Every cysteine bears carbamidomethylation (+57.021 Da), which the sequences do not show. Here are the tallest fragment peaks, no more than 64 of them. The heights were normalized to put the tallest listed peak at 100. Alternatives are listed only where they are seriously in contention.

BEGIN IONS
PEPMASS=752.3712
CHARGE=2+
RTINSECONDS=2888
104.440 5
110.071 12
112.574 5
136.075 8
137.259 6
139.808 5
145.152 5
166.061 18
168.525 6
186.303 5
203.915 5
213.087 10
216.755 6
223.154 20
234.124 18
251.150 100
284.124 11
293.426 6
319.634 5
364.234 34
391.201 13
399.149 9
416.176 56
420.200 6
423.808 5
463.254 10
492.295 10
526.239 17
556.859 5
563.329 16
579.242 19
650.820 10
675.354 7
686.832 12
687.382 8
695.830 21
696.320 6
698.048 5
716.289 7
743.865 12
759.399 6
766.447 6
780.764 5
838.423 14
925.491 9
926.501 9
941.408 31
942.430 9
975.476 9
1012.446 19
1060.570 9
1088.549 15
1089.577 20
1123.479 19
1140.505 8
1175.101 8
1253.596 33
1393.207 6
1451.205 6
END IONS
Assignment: LHLQAPQHYPDAN - 99%
Formula: C67H98N20O20
Theoretical neutral mass: 1502.7266 Da
Matched intensity: 70%
Bond coverage: 9 of 12
Taxon: Homo sapiens
Annotated peaks: 110.071 imm. H, 136.075 imm. Y, 213.087 internal-PD, 223.154 a(2), 251.150 b(2), 284.124 internal-PDA, 364.234 b(3), 399.149 y(4)-NH3, 416.176 y(4), 463.254 b(8)^2, 492.295 b(4), 526.239 internal-PQHY, 563.329 b(5), 579.242 y(5), 650.820 b(11)^2, 686.832 y(12)-H2O^2, 695.830 y(12)^2, 716.289 y(6), 743.865 prec-NH3^2, 925.491 b(8), 926.501 b(8) iso1, 941.408 y(8), 1012.446 y(9), 1060.570 a(9), 1088.549 b(9), 1123.479 y(10)-NH3, 1140.505 y(10), 1253.596 y(11)

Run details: The sample derives from Homo sapiens. Fragmentation was carried out by HCD.